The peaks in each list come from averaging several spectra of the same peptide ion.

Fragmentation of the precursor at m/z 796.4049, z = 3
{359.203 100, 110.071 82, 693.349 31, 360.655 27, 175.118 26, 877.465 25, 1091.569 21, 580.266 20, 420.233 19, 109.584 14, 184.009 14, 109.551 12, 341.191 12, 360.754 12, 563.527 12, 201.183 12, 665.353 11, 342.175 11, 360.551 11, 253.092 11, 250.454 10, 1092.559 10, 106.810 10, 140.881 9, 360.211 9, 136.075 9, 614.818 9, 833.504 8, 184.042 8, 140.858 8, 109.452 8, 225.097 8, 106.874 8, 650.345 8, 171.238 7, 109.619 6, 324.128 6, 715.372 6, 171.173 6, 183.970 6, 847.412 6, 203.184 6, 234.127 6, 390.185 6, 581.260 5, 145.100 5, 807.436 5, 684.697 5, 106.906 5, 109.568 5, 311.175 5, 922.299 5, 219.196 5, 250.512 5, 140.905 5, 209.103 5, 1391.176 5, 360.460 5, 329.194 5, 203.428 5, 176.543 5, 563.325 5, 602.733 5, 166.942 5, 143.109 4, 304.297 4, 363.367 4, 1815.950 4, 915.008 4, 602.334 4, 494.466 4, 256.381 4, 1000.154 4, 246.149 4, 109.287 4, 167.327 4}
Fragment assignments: 359.203 = y3, 110.071 = imm. H, 693.349 = b3, 175.118 = y1, 877.465 = b5, 1091.569 = b7, 580.266 = b2, 420.233 = b1, 341.191 = y3-H2O, 665.353 = a3, 342.175 = y3-NH3, 253.092 = internal DH, 1092.559 = b7 isotope, 360.211 = y3 isotope, 614.818 = b8 2+, 225.097 = internal DH-CO, 650.345 = b9 2+, 324.128 = internal DHA, 715.372 = y7, 581.260 = b2 isotope, 209.103 = internal HA
Leading candidate: [iTRAQ8plex]-DC[Carbamidomethyl]LLAVDHAIEMGIADPSR (prob. 0.99)
Mods: an iTRAQ 8-plex tag on the N-terminus and carbamidomethylation on C2
Monoisotopic mass: 2386.1928 Da
Protein: Acylamino-acid-releasing enzyme (AARE, Q84LM4)

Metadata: Species of origin: Arabidopsis thaliana. The data were collected using HCD fragmentation.